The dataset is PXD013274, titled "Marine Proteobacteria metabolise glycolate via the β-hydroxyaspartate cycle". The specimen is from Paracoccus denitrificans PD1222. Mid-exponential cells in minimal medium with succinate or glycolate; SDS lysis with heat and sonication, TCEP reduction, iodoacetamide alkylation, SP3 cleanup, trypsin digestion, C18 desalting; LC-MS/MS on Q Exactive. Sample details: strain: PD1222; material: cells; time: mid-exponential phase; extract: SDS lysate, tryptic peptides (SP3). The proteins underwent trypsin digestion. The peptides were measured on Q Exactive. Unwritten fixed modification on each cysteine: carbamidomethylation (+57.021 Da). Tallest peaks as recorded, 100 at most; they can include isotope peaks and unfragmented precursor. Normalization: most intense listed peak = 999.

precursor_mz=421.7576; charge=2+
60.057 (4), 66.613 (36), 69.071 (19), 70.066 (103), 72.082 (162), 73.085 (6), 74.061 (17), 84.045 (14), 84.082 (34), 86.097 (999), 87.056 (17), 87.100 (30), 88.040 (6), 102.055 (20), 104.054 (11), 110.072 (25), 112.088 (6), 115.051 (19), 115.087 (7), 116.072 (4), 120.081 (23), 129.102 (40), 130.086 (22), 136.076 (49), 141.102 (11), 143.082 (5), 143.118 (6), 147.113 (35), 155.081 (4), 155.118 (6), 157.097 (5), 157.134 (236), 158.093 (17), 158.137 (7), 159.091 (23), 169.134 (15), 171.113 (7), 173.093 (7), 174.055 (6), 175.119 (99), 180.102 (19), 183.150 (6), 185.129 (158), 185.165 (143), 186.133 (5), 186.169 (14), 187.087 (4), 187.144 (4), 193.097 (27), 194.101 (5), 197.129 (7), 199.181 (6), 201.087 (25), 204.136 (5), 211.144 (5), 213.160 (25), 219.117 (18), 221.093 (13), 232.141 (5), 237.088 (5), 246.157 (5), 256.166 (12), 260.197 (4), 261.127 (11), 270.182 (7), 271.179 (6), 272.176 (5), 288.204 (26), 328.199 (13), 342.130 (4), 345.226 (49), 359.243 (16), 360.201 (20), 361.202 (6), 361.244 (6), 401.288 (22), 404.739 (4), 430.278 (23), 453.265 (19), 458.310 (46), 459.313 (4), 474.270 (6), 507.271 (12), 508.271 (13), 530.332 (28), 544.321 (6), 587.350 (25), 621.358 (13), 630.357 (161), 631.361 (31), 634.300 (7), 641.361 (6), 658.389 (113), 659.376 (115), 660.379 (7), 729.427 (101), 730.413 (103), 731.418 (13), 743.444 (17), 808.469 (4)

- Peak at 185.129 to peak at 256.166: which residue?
  gap=71.037; residue=alanine (A); residue mass=71.037

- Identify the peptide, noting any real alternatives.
  IAAELGLR
Confidence in the match: 99%

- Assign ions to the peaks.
  84.045 imm. E-H2O, 86.097 imm. L/I, 87.100 imm. L/I 13C, 102.055 imm. E, 112.088 imm. R-NH3, 115.087 internal AA-CO, 143.082 internal AA, 143.118 internal LG-CO, 157.134 a(2), 158.093 y(1)-NH3, 158.137 a(2) 13C, 171.113 internal LG, 173.093 internal AE-CO, 175.119 y(1), 185.129 b(2), 186.133 b(2) 13C, 201.087 internal AE, 256.166 b(3), 271.179 y(2)-NH3, 288.204 y(2), 328.199 y(3)-NH3, 345.226 y(3), 458.310 y(4), 459.313 y(4) 13C, 587.350 y(5), 641.361 y(6)-NH3, 658.389 y(6), 729.427 y(7)